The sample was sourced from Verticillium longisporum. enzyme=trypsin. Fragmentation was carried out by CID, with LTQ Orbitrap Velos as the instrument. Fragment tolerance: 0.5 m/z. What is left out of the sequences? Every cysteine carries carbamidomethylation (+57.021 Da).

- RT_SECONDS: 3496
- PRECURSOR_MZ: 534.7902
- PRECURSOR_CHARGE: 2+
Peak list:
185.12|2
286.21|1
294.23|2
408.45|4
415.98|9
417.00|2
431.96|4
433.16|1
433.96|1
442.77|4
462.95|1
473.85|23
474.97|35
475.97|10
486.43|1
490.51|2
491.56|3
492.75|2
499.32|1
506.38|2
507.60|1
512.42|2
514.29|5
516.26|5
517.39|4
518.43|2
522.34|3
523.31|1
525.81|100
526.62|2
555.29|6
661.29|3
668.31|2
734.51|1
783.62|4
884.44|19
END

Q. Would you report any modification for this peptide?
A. Negative.

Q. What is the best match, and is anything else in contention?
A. ALTDLFNFK (prob. 0.99)

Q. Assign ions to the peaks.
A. 294.23 y2, 408.45 y3, 442.77 y7++, 514.29 b5, 525.81 parent-H2O++, 555.29 y4, 661.29 b6, 884.44 y7

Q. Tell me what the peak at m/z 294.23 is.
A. Identity of m/z 294.23: y2 - the last 2 residues (FK), charge 1+.

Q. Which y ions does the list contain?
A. y2, y3, y4 and y7.